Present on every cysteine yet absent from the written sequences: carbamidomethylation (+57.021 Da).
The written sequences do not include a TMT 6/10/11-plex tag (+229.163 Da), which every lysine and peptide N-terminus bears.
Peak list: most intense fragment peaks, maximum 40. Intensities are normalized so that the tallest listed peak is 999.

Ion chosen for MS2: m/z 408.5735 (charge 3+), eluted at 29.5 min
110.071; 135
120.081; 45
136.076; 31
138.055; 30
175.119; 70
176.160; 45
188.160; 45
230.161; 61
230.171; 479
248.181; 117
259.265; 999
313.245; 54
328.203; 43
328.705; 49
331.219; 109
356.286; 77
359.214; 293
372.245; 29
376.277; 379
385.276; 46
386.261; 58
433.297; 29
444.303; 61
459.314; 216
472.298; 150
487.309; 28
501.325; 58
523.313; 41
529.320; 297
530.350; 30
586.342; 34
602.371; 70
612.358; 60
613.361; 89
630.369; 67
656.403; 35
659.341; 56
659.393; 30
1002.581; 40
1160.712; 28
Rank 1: ELGTAM[Oxidation]K (prob. 99%)
Mods: oxidation on M6 | Theoretical neutral mass: 1222.6997 Da | Intensity explained: 50% | Bonds covered: 6 of 6 | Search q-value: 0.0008 | Observed mass: 1222.699 Da | Order taken from the database: none
Marked peaks: {"230.171": "tag ion", "331.219": "a1", "359.214": "b1", "376.277": "y1", "444.303": "a2", "459.314": "y2-CH4SO", "472.298": "b2", "501.325": "a3", "523.313": "y2", "529.320": "b3", "530.350": "y3-CH4SO", "602.371": "a4", "612.358": "b4-H2O", "630.369": "b4"}

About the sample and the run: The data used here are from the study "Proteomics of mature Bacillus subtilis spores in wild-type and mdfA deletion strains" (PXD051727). Source species: Bacillus subtilis PY79. Sample details: strain: PY79; material: mature spores; extract: high pH reversed-phase peptide fraction; fraction: 4. Peptides were produced with trypsin as the protease. Data were collected on Orbitrap Fusion.